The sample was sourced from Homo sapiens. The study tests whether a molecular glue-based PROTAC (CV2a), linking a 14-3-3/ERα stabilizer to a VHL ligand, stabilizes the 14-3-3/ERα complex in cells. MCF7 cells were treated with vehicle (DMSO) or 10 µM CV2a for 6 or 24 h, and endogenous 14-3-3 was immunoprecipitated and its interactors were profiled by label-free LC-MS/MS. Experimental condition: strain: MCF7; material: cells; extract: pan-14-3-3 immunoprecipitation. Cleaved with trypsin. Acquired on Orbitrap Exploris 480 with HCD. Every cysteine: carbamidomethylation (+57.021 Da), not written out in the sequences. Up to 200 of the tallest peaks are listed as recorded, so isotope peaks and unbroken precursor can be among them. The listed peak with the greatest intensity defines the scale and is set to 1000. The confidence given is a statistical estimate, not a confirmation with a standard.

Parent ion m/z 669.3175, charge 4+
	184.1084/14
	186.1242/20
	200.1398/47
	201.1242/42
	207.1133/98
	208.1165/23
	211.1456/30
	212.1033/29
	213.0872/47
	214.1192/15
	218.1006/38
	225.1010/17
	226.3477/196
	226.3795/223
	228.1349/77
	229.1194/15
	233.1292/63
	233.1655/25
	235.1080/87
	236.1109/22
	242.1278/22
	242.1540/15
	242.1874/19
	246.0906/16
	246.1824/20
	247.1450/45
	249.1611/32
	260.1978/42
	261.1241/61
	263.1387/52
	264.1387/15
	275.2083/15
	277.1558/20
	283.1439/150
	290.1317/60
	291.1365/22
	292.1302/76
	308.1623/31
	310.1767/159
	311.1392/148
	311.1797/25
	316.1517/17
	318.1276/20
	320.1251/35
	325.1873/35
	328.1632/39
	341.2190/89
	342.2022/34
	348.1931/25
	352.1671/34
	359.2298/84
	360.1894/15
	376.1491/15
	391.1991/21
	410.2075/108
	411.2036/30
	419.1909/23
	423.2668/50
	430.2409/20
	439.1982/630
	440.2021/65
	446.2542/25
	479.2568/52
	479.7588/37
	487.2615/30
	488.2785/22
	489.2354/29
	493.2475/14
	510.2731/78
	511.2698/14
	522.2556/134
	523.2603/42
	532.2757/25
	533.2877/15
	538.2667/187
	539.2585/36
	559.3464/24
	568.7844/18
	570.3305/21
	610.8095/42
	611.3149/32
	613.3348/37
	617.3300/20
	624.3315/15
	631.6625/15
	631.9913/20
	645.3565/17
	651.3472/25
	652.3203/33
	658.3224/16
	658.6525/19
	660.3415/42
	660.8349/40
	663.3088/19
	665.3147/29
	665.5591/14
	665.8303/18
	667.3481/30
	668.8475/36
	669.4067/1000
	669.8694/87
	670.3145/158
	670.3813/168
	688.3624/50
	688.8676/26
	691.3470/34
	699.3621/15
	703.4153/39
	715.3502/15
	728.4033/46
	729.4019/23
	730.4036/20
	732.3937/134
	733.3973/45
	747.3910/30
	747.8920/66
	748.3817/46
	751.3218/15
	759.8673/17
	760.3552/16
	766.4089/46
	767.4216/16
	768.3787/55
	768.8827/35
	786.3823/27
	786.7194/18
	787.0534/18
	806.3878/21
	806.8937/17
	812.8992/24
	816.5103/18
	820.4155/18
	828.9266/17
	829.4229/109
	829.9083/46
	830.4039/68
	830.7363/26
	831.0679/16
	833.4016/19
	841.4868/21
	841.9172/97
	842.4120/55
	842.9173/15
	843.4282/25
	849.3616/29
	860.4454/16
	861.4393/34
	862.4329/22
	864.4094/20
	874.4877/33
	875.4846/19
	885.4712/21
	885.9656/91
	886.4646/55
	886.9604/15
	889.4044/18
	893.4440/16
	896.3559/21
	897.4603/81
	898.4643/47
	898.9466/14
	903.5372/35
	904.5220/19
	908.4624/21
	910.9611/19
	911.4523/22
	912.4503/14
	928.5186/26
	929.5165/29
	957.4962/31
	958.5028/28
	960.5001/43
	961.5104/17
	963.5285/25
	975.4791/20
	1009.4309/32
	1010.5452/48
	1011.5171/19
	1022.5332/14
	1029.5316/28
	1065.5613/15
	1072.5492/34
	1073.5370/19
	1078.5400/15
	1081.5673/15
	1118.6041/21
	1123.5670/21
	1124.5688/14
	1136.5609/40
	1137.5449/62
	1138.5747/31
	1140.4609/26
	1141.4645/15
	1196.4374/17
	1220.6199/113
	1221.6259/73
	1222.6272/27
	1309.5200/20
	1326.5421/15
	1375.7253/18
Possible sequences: {"WMNVGHEDDELKPYVEPLPDYK": "fairly high, 90%"}
Mods: none; Molecular formula: C122H176N28O38S; Intensity explained: 14%; Protein match: Serine/threonine-protein kinase MARK2 (MARK2, Q7KZI7); Residues: 303-324; Species: Homo sapiens; Measured neutral mass: 2673.241 Da; Stretches of unproven order: W1-M2, N3-V4, G5-H6, E7-L11, P17-L18, P19-D20, Y21-K22
Explained peaks: 290.1317: a2 | 291.1365: a2 13C | 310.1767: y2 | 311.1797: y2 13C | 318.1276: b2 | 522.2556: y4 | 523.2603: y4 13C | 610.8095: y10++ | 611.3149: y10++ 13C | 617.3300: y5-H2O | 715.3502: y18+++ | 732.3937: y6 | 733.3973: y6 13C | 786.3823: y20+++ | 786.7194: y20+++ 13C | 787.0534: y20+++ 13C2 | 843.4282: y7-H2O | 849.3616: b14-NH3++ | 861.4393: y7 | 960.5001: y8 | 961.5104: y8 13C | 975.4791: y16++ | 1123.5670: y9 | 1124.5688: y9 13C | 1196.4374: b10-NH3 | 1220.6199: y10 | 1221.6259: y10 13C | 1222.6272: y10 13C2 | 1309.5200: b11-NH3 | 1326.5421: b11
Probable second peptide in the scan: AYLYLDEAHSIGALGPTGR (3+), giving 235.1080: b2 | 348.1931: b3 | 430.2409: y4 | 487.2615: y5 | 728.4033: y8 | 841.4868: y9 | 928.5186: y10